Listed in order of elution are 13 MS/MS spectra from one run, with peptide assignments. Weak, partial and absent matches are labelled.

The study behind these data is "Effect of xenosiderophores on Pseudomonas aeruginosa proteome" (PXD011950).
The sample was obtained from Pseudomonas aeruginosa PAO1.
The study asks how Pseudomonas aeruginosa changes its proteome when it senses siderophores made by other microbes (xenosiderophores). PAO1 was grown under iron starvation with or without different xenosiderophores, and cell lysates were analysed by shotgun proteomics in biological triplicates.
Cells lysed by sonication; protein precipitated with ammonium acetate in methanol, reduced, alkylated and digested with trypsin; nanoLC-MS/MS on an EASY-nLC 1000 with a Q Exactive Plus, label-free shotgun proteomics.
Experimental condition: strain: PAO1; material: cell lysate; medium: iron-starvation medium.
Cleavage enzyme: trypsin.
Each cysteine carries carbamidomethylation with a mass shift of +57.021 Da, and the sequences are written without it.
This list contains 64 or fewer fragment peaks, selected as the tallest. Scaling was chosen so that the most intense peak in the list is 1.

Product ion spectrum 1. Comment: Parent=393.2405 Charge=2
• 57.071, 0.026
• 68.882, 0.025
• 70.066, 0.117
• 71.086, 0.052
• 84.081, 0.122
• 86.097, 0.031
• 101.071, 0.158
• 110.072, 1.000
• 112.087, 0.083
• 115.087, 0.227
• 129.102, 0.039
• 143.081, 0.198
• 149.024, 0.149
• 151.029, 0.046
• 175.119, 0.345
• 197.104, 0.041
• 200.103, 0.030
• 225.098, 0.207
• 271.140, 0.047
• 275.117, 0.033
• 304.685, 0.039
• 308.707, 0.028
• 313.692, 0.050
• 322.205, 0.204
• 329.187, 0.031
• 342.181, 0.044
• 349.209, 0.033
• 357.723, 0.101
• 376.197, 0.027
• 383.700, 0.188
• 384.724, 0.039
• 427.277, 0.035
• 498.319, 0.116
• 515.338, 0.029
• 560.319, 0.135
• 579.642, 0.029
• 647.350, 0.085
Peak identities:
mz,ion
175.119,y1
515.338,y4
322.205,y5 2+
357.723,y6 2+
143.081,b2
271.140,b3
342.181,b4
427.277,y3-NH3
498.319,y4-NH3
313.692,y5-NH3 2+
349.209,y6-NH3 2+
115.087,a2
384.724,prec-NH3 2+
86.097,imm L/I
101.071,imm Q
112.087,imm R-NH3
Call: AAQALRR
Confidence in the match: favoured, 80%
Runners-up: something else (outside chance, 20%)

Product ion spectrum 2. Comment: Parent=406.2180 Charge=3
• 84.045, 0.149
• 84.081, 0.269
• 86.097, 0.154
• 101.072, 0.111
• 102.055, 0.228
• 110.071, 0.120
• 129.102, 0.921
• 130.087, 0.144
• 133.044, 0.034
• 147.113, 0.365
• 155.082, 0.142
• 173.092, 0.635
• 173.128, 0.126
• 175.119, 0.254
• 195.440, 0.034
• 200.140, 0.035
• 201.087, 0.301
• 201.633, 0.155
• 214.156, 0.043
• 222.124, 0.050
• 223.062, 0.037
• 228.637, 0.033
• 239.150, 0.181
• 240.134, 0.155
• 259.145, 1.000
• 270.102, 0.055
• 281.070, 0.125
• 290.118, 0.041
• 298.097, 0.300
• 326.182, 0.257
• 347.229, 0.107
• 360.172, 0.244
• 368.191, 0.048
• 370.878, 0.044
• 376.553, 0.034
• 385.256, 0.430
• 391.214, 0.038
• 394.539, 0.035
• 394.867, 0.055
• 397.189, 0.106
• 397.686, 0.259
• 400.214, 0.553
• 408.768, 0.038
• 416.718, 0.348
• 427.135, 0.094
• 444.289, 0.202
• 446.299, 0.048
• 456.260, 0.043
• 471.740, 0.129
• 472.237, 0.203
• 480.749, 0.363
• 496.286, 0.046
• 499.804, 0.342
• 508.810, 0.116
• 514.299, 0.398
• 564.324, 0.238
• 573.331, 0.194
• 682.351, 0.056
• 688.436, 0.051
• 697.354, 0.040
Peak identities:
mz,ion
175.119,y1
201.633,y3 2+
259.145,y4 2+
360.172,y6 2+
416.718,y7 2+
480.749,y8 2+
471.740,y8-H2O 2+
472.237,y8-NH3 2+
239.150,b2-H2O
240.134,b2-NH3
368.191,b3-NH3
682.351,b6-H2O
101.072,a1
400.214,prec-H2O 3+
84.045,imm Q-NH3
84.081,imm K-NH3
86.097,imm L/I
Call: QKQISDDRAR
Confidence in the match: probable, 90%
Elemental formula: C48H85N19O18; Source protein: Glycine zipper domain-containing protein (PA0070, Q9I762); Order not shown by the fragments: Q1-K2, S5-D6, R8-A9

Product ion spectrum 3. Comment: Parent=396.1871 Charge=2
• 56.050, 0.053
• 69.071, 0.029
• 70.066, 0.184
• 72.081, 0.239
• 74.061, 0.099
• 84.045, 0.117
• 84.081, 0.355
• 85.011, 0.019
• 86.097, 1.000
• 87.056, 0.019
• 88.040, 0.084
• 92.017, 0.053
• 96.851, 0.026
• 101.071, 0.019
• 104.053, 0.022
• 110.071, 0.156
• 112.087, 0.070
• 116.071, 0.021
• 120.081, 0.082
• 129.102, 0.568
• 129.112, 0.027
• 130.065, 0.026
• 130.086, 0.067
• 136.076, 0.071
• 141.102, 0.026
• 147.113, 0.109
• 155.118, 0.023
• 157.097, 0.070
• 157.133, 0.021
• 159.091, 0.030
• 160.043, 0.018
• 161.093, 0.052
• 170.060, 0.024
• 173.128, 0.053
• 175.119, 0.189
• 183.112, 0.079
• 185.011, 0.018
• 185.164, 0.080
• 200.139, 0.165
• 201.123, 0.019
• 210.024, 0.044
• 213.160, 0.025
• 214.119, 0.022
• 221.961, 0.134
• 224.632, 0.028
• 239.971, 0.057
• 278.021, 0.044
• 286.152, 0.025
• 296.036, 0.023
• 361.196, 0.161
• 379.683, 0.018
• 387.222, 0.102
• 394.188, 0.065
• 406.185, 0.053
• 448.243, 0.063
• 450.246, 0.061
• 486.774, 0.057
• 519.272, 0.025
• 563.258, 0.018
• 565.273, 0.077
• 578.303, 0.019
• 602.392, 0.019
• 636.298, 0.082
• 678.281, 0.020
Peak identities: nothing assigned
Call: unidentified

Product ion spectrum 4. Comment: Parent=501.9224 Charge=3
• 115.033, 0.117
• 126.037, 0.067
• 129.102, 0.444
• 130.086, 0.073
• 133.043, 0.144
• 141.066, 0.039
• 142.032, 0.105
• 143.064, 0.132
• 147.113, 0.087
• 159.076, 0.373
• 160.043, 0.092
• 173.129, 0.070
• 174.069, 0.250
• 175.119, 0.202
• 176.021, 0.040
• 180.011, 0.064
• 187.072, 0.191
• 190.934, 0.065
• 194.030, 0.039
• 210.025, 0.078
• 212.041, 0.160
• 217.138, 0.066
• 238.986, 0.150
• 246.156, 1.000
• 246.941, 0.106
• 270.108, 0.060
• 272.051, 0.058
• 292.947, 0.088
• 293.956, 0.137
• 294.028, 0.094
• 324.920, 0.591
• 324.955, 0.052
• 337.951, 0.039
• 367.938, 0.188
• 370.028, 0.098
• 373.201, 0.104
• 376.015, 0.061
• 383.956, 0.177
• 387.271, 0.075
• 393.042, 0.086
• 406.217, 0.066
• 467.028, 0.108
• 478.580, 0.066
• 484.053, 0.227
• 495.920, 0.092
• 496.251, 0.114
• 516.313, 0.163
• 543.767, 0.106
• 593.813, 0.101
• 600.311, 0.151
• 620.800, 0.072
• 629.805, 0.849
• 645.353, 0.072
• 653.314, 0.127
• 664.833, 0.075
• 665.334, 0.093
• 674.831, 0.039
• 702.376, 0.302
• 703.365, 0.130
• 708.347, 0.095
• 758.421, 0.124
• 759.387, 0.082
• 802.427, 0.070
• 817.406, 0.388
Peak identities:
mz,ion
175.119,y1
246.156,y2
373.201,y6 2+
406.217,y10 3+
159.076,b2
629.805,b11 2+
543.767,y9-NH3 2+
600.311,y10-NH3 2+
664.833,y11-NH3 2+
708.347,y12-NH3 2+
141.066,b2-H2O
270.108,b3-H2O
620.800,b11-H2O 2+
495.920,prec-H2O 3+
496.251,prec-NH3 3+
665.334,y11-NH3 2+ iso1
Call: ASEISRDRVEDAR
Confidence in the match: uncertain, 50%
Runners-up: something else (uncertain, 50%)

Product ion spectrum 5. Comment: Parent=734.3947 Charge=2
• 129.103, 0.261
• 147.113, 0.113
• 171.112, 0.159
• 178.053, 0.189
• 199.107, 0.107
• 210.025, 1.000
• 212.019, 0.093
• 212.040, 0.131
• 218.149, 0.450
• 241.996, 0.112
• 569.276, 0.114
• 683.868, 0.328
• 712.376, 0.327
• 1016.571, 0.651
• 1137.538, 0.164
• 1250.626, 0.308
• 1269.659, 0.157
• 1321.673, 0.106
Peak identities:
mz,ion
147.113,y1
218.149,y2
1269.659,y11
683.868,y12 2+
199.107,b2
1137.538,b10
569.276,b10 2+
1250.626,b11
1321.673,b12
129.103,y1-H2O
171.112,a2
Call: TPPEQRDEALIAK
Confidence in the match: probable, 90%
Elemental formula: C63H106N18O22; Source protein: Glutathione S-transferase GstB (PA2813, Q9I030); Order not shown by the fragments: P3-L10

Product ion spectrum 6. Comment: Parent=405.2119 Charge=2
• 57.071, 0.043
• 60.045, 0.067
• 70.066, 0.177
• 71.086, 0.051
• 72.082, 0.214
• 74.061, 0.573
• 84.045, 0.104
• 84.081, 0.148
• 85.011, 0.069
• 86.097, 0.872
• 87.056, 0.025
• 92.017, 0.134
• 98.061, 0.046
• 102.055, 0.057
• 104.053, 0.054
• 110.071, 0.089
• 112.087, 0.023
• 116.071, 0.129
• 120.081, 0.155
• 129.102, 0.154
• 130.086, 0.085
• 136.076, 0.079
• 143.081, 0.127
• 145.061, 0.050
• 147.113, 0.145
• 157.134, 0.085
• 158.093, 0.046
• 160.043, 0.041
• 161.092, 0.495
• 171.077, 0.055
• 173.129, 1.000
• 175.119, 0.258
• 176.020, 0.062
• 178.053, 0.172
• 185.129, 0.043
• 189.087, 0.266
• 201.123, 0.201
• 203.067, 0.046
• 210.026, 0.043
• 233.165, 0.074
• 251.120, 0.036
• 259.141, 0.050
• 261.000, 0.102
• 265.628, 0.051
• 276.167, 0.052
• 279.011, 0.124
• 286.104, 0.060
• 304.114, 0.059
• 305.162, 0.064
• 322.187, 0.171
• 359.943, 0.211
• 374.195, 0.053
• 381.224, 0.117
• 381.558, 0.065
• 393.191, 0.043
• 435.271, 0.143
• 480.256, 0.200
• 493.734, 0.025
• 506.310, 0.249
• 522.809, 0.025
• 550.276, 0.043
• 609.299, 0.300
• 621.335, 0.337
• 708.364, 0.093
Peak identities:
mz,ion
175.119,y1
276.167,y2
480.256,y4
609.299,y5
201.123,b2
158.093,y1-NH3
259.141,y2-NH3
60.045,a1
173.129,a2
74.061,imm T
84.045,imm E-H2O
86.097,imm L/I
102.055,imm E
112.087,imm R-NH3
120.081,imm F
Call: SLEGFTR
Confidence in the match: uncertain, 55%
Runners-up: something else (uncertain, 45%)

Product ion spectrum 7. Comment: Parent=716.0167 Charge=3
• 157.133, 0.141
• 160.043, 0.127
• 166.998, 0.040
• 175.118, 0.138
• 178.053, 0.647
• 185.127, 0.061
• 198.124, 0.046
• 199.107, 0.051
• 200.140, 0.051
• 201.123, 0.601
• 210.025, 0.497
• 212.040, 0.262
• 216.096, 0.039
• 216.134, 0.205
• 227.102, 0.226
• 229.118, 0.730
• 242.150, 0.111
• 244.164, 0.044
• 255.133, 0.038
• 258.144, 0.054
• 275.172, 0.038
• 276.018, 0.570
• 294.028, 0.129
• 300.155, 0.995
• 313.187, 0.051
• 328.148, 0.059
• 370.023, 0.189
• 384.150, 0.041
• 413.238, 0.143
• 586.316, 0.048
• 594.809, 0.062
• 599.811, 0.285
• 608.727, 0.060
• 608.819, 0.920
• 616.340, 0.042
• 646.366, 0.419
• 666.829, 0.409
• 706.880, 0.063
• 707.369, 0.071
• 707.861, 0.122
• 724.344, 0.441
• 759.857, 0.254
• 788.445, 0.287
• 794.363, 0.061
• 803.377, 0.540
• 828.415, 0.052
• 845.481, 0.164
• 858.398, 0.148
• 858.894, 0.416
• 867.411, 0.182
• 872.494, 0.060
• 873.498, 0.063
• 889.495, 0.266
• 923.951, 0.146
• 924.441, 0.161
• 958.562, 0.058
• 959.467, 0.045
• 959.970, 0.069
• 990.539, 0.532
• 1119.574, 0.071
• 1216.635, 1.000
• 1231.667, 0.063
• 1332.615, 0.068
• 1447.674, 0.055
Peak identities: nothing assigned
Call: no confident match
Several fragments fit a peptide of similar m/z: SKPETTAAPNFLR [z=2] - y1 175.118, b2 216.134, b3 313.187, y5 646.366, y7 788.445, y9 990.539, y10 1119.574, y11 1216.635

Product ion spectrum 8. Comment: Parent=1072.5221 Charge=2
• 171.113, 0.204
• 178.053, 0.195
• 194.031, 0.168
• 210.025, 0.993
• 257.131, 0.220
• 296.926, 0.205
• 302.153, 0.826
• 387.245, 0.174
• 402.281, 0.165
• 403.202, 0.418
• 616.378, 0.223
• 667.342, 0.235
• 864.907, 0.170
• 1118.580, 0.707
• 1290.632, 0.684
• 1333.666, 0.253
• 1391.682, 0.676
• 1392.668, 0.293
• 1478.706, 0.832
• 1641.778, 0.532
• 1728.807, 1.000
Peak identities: nothing assigned
Call: unknown

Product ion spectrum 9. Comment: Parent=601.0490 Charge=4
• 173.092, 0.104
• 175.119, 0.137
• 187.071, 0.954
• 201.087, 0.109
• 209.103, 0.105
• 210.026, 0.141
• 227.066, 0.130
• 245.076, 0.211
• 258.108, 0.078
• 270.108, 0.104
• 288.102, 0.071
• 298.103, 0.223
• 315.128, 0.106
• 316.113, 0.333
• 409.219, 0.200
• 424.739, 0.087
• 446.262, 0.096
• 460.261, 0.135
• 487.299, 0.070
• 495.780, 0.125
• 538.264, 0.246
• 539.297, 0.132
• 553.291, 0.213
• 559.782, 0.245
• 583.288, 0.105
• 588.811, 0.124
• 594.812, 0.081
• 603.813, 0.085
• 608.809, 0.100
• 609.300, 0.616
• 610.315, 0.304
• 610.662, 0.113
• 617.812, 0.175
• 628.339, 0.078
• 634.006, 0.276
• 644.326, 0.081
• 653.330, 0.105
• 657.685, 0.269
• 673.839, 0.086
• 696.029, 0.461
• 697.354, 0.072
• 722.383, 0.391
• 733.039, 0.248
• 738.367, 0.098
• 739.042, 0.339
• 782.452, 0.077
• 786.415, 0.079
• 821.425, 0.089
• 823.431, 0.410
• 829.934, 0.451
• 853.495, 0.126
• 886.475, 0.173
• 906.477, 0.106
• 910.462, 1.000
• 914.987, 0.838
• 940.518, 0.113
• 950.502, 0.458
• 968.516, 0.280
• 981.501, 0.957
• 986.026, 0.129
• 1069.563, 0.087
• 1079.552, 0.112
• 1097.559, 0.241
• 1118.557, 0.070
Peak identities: nothing assigned
Call: none found

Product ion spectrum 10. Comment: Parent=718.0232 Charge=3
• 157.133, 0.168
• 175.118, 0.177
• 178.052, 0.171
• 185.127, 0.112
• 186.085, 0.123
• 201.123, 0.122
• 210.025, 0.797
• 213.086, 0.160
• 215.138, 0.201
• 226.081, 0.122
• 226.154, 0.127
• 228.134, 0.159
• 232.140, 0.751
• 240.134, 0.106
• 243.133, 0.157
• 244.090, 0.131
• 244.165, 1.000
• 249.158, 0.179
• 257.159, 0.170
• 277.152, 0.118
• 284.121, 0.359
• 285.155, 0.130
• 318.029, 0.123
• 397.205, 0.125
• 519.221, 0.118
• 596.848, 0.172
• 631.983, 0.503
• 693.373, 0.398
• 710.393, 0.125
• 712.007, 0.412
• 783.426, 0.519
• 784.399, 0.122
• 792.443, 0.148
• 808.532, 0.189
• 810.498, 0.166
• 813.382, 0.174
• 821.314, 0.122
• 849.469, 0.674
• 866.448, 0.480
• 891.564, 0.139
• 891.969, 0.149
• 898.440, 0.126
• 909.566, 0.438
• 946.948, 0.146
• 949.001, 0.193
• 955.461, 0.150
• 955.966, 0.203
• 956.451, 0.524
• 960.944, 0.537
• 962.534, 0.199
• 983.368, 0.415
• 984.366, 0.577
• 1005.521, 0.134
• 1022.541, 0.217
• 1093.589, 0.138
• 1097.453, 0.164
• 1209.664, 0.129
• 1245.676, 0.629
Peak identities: nothing assigned
Call: unknown

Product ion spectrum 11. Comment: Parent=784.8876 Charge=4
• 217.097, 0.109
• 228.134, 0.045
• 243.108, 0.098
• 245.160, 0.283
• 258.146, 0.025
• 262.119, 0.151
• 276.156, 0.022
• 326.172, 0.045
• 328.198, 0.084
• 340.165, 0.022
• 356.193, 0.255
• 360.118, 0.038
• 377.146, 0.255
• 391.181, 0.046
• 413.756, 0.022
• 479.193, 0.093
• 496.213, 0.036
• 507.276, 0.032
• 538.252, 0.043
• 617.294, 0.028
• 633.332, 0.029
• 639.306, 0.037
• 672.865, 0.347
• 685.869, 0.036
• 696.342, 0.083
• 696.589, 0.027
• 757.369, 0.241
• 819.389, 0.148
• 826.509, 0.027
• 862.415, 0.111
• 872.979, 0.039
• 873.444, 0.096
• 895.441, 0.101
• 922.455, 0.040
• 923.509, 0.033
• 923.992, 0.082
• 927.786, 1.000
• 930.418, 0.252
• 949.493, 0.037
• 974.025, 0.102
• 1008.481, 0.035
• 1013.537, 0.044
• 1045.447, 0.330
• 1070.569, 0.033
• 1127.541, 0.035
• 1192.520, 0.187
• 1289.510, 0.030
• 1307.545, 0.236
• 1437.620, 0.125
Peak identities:
mz,ion
672.865,y12 2+
949.493,y17 2+
633.332,y17 3+
757.369,y20 3+
819.389,y21 3+
862.415,y22 3+
895.441,y23 3+
927.786,y24 3+
1008.481,y27 3+
228.134,b3
356.193,b4
328.198,a4
243.108,internal GGQ
326.172,internal PVE
Call: LGGQPVEWPCDRPQGDNREALAESVSLR
Confidence in the match: favoured, 75%
Runners-up: something else (outside chance, 25%)

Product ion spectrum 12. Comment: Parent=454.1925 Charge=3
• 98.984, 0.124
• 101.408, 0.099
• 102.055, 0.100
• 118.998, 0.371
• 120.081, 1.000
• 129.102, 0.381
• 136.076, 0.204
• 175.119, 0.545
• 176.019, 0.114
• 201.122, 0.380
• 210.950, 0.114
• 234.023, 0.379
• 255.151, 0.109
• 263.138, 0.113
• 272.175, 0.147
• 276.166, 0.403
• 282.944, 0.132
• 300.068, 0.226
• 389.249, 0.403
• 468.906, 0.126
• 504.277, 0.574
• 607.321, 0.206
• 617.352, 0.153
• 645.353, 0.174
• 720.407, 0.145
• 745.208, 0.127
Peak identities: nothing assigned
Call: unidentified

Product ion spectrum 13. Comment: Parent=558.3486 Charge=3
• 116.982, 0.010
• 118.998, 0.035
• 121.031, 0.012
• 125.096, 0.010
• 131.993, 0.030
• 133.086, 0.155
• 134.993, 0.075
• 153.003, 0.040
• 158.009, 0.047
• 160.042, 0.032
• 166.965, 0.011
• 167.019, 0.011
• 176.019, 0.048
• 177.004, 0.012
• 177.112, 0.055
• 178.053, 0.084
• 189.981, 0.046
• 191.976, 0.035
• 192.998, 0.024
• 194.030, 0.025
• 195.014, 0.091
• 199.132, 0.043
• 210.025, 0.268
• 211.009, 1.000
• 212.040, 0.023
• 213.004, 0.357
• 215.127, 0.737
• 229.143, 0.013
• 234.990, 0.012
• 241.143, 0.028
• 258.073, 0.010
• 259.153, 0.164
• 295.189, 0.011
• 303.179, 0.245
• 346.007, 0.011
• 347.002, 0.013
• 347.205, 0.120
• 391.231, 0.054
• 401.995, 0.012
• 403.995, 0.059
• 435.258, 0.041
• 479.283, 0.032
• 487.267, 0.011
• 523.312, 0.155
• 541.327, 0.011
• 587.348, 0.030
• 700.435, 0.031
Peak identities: nothing assigned
Call: not identified